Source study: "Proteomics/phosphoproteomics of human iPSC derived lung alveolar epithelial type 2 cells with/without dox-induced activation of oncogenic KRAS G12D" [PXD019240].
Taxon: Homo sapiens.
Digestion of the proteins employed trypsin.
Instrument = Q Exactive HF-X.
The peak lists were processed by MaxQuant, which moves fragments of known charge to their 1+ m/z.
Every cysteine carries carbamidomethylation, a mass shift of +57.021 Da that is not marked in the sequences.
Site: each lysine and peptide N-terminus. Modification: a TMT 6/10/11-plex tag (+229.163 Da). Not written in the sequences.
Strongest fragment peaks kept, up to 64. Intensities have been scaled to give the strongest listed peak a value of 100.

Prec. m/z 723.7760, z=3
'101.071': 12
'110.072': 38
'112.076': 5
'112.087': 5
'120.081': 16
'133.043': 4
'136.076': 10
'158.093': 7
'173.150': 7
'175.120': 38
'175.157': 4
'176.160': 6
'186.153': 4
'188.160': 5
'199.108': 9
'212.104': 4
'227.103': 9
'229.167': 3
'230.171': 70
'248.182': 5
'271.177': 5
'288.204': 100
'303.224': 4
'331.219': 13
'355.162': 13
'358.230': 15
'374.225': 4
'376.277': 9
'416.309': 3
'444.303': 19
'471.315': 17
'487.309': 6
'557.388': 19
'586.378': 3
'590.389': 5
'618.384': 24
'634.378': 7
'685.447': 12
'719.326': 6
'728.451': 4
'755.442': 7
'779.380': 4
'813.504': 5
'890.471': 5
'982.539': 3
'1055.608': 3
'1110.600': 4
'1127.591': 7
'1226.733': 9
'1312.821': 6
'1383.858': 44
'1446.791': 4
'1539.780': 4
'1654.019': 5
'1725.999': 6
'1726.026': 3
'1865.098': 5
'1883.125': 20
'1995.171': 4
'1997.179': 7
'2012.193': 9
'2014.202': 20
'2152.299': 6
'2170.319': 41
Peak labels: imm. Q = 101.07, imm. R-NH3 = 112.09, y1-NH3 = 158.09, y1 = 175.12, cleaved tag = 230.17, y2-NH3 = 271.18, y2 = 288.20, a1 = 303.22, b1 = 331.22, a2 = 416.31, b2 = 444.30, b3 = 557.39, int(KLD) = 586.38, b4 = 685.45, b5 = 813.50, b7 = 1055.61, b10 = 1654.02, y12 = 1726.03, b12-NH3 = 1865.10
Proposed sequence: TLLQQNQQLKLDLR, probability 0.99
Modifications: only the fixed ones | Elemental formula: C90[13C]8H171N25[15N]2O27 | Calculated mass: 2168.3047 Da | Precursor error: +0.7 ppm | Share of listed intensity explained: 43% | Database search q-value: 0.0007 | Source protein: Golgin subfamily A member 3 (GOLGA3, Q08378) | Species: Homo sapiens | Residues whose order the peaks leave open: N6-Q7, Q8-K10, L11-D12